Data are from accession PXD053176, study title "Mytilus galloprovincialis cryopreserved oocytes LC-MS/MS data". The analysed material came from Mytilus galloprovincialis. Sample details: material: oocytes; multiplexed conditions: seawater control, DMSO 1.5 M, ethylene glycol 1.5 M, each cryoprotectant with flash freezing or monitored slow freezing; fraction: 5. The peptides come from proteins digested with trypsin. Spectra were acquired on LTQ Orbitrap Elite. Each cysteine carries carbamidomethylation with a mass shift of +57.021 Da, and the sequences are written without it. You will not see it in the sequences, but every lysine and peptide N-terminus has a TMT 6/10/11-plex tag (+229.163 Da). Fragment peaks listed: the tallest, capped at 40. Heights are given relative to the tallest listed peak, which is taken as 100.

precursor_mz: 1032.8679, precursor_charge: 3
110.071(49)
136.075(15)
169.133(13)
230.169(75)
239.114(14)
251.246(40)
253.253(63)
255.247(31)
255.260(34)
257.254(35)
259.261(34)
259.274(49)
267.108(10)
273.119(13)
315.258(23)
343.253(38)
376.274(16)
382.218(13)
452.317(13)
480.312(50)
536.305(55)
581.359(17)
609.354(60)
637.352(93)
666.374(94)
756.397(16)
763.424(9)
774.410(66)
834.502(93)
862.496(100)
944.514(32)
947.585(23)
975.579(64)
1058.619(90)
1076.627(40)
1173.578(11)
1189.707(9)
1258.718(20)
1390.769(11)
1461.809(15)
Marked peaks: 376.274 (y1), 536.305 (y2), 637.352 (y3), 774.410 (y4), 944.514 (y6), 1173.578 (y8), 343.253 (b1), 480.312 (b2), 609.354 (b3), 666.374 (b4), 763.424 (b5), 382.218 (b5²⁺), 862.496 (b6), 975.579 (b7), 1076.627 (b8), 1189.707 (b9), 1461.809 (b12), 756.397 (y4-H2O), 1058.619 (b8-H2O), 315.258 (a1), 452.317 (a2), 581.359 (a3), 834.502 (a6), 947.585 (a7), 239.114 (internal HT), 267.108 (internal HE), 273.119 (internal SNA), 110.071 (immonium H), 136.075 (immonium Y), 230.169 (intact tag)
Suggested sequence: IHEGPVLTISNAAYNNNDGLHTCK
Confidence: confident
PTMs: only the fixed ones
Molecular formula: C128[13C]8H216N36[15N]2O42S
Theoretical neutral mass: 3095.5864 Da
Mass error: -1.5 ppm
Matched intensity: 79%
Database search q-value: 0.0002
Protein match: Hemicentin (MGAL_10B047027, A0A8B6FU41)
Protein positions: 2490-2513
Taxon: Mytilus galloprovincialis
Residues the ladder does not order: S10-A12, A13-N16, N17-D18, G19-L20